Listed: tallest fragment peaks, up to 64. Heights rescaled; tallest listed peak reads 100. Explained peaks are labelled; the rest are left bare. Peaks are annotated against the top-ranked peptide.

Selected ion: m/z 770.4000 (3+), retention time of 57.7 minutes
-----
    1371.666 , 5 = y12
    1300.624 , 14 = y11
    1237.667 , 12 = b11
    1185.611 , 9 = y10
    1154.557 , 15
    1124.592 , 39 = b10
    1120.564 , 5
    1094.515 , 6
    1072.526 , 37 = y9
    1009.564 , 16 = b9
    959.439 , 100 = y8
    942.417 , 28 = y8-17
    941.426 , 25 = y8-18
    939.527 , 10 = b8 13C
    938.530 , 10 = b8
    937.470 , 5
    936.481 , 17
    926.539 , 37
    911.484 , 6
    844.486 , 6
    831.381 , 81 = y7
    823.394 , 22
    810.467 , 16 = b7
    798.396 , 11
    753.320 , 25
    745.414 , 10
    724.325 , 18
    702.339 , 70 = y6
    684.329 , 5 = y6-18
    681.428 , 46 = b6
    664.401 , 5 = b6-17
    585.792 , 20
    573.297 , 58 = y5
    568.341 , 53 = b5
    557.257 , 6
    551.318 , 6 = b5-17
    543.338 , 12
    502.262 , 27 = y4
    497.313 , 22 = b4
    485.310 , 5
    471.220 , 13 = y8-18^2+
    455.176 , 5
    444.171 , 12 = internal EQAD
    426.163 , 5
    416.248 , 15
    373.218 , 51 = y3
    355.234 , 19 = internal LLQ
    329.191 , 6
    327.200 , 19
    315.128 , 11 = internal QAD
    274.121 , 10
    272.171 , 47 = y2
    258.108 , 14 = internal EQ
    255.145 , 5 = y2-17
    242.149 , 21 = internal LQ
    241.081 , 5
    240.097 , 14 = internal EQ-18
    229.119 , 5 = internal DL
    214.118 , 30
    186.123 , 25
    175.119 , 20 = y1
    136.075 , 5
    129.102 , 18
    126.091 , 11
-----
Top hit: (ac)-NVLKAIEQADLLQEEAETPR
Confidence in the match: 60%
Close rivals: NVLK(ac)AIEQADLLQEEAETPR (prob. 35%)
Neutral mass: 2308.178 Da

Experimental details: The sample was sourced from Homo sapiens. Cleaved with trypsin. Fragmentation = HCD.